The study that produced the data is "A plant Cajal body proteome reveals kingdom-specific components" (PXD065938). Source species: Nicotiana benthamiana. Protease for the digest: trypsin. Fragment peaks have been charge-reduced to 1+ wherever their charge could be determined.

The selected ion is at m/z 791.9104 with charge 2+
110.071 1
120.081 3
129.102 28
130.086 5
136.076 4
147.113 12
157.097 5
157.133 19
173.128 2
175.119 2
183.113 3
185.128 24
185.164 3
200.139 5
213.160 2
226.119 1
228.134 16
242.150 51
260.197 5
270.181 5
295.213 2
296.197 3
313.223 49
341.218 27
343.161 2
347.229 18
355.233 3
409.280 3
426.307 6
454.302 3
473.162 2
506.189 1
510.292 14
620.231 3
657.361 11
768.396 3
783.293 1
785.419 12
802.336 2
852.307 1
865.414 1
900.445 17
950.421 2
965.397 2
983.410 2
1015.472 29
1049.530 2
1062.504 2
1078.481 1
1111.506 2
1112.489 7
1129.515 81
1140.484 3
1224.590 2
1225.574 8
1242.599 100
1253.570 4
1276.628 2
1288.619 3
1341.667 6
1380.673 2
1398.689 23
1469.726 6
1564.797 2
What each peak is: 147.113 -> y1 +K, 260.197 -> y2 +I, 347.229 -> y3 +S, 510.292 -> y4 +Y, 657.361 -> y5 +F, 785.419 -> y6 +Q, 900.445 -> y7 +D, 1015.472 -> y8 +D, 1129.515 -> y9 +N, 1242.599 -> y10 +L, 1341.667 -> y11 +V, 1398.689 -> y12 +G, 1469.726 -> y13 +A, 185.128 -> b2 +LA, 242.150 -> b3 +G, 341.218 -> b4 +V, 454.302 -> b5 +L, 129.102 -> y1-H2O, 130.086 -> y1-NH3, 768.396 -> y6-NH3, 1111.506 -> y9-H2O, 1112.489 -> y9-NH3, 1224.590 -> y10-H2O, 1225.574 -> y10-NH3, 1380.673 -> y12-H2O, 157.133 -> a2, 313.223 -> a4, 426.307 -> a5, 157.097 -> int(GV), 185.164 -> int(VL-CO), 200.139 -> int(LN-CO), 213.160 -> int(VL), 228.134 -> int(LN), 270.181 -> int(GVL), 343.161 -> int(LND), 473.162 -> int(NDDQ), 506.189 -> int(DDQF), 120.081 -> imm. F, 136.076 -> imm. Y
Putative peptide: LAGVLNDDQFYSIK
Assignment confidence: 99%
Other contenders: n/a
Modified residues: none
Molecular formula: C72H111N17O23
Monoisotopic mass: 1581.8039 Da
Backbone bonds with an ion: 13 of 13
Residues whose order the peaks leave open: none